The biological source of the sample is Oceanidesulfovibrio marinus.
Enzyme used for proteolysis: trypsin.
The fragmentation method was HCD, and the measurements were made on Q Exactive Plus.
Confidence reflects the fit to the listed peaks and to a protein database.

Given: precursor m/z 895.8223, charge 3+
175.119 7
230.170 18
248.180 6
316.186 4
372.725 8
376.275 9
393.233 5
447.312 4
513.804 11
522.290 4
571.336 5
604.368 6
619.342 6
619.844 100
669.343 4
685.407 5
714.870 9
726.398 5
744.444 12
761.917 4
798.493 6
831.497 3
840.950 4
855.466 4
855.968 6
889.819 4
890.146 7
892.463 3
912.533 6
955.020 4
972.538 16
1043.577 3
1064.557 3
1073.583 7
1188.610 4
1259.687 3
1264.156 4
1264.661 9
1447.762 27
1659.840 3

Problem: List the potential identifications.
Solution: [+229.1629]-YFEK[+229.1629]PN[+0.9840]GGVASALNYGIAQAR (high)

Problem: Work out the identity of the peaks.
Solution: y1 at 175.119; whole tag at 230.170; b1 at 393.233; b4 2+ at 513.804; b2-H2O at 522.290; b6 2+ at 619.844; b3 at 669.343; b9 2+ at 726.398; b10 2+ at 761.917; b12 2+ at 840.950; precursor-H2O 3+ at 889.819; precursor-NH3 3+ at 890.146; y8 at 892.463; b16 2+ at 1064.557; y19 2+ at 1073.583; y15 at 1447.762; y17 at 1659.840

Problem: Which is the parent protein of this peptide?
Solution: Glycosyltransferase (E8L03_01200, A0ABX6NAL0), residues 114 to 134 (shared; other genes: 1).

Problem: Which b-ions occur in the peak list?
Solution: b1, b3, b4, b6, b9, b10, b12 and b16.

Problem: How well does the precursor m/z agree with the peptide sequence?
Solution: Expected m/z 895.8182; deviation +4.6 ppm.